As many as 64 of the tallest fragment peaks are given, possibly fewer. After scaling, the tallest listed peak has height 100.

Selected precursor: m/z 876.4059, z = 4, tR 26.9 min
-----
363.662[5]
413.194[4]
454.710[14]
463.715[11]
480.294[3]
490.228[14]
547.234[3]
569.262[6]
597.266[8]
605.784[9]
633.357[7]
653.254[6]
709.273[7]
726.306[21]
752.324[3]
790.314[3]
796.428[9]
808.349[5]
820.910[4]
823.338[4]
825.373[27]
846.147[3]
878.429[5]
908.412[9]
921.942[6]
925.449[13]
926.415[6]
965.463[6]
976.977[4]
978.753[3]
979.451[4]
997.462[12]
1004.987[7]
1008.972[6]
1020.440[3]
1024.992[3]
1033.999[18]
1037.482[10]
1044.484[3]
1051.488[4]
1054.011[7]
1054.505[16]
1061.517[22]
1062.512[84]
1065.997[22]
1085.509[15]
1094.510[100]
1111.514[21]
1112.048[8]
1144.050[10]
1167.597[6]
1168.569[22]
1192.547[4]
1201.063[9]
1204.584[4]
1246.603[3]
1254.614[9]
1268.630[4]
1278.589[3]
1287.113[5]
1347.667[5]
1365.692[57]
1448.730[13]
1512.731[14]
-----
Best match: MVGENNEVTANVGGGSSSNK[Carboxymethyl]M[Oxidation]PTLEEYGTNLTK (confidence 30%)
Measured neutral mass: 3501.594 Da
Annotated peaks: 633.357 [y6], 796.428 [y7], 925.449 [y8], 1054.505 [y9], 1167.597 [y10], 1268.630 [y11], 1365.692 [y12], 1512.731 [y13], 1037.482 [y18++], 1065.997 [y19++], 1094.510 [y20++], 1347.667 [y12-H2O], 1448.730 [y13-CH4SO], 1033.999 [y19-CH4SO++], 1062.512 [y20-CH4SO++], 1085.509 [y20-H2O++]

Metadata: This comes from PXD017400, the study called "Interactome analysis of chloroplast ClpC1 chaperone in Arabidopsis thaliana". The analysed material came from Arabidopsis thaliana. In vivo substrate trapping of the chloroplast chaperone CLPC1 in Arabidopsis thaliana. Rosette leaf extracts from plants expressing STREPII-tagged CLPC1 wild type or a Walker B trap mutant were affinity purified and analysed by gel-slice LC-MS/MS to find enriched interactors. Experimental condition: material: rosette leaf, StrepTactin affinity eluate. Digested with trypsin. Instrument = Q Exactive.